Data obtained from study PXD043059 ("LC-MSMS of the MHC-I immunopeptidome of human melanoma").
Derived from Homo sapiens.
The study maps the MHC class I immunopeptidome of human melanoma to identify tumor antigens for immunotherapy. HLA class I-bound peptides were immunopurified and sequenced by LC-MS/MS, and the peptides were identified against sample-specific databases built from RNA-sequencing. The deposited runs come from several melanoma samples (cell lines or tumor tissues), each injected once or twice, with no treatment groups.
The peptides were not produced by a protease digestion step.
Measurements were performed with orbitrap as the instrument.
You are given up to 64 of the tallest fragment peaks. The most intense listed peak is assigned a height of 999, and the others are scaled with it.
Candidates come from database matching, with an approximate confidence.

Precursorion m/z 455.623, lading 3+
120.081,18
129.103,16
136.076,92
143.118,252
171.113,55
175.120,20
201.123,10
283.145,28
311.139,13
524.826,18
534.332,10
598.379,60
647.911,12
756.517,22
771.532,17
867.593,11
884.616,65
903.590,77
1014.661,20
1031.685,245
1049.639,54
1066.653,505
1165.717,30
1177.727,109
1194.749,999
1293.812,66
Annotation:
y6 771.53
y7 884.62
y8 1031.69
y9 1194.75
y10 1293.81
b2 171.11
y1-H2O 129.10
y7-NH3 867.59
y8-NH3 1014.66
y9-NH3 1177.73
a2 143.12
internal YF-CO 283.15
internal YF 311.14
Imm-F 120.08
Imm-Y 136.08
Hits: {"AVYFIARKIRK": "high, 99%"}
Elemental formula: C65H109N19O13 | Theoretical neutral mass: 1363.8452 Da | Matched intensity: 71% | Bond coverage: 5 of 10 | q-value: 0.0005 | From protein: Carbonic anhydrase 14 (CA14, Q9ULX7) | Protein positions: 307-317 | Observed mass: 1363.847 Da | Stretches of unproven order: A6-K11